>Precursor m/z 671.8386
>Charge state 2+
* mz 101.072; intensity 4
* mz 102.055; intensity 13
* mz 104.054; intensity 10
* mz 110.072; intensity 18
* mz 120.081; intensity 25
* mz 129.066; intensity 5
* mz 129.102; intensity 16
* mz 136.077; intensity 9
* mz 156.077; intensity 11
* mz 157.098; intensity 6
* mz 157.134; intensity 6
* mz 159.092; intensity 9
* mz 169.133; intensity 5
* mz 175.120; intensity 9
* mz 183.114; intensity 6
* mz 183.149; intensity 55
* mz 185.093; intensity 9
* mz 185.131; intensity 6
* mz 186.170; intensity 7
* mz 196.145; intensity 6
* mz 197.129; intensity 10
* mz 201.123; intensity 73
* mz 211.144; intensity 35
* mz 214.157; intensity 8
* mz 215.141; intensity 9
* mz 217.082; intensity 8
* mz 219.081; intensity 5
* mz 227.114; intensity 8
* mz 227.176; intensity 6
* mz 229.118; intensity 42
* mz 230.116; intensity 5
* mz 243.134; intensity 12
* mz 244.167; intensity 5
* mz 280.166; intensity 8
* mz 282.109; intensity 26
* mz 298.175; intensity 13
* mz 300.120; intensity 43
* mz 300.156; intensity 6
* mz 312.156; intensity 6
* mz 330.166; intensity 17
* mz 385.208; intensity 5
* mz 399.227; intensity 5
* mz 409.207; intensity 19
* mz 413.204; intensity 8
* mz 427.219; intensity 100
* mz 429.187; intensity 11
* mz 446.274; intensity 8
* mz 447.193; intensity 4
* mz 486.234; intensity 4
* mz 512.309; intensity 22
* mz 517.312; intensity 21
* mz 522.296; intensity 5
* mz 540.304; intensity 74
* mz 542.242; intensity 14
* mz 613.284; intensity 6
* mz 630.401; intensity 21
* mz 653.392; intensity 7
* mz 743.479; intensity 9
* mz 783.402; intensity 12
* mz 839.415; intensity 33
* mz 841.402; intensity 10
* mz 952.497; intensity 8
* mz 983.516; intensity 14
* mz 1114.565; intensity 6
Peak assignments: y1+ at 156.077 | y2+ at 227.114 | y7+ at 783.402 | y9+ at 983.516 | y10+ at 1114.565 | b2+ at 229.118 | b4+ at 447.193 | a2+ at 201.123 | imm(E) at 102.055 | imm(M) at 104.054 | imm(H) at 110.072
Call: DIMSLTENLVAH
Confidence: 75%
Also possible: none

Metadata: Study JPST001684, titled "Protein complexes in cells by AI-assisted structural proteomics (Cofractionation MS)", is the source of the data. Derived from Bacillus subtilis subsp. subtilis str. 168. Enzyme used for proteolysis: trypsin. The mass spectrometer used for acquisition was Q Exactive.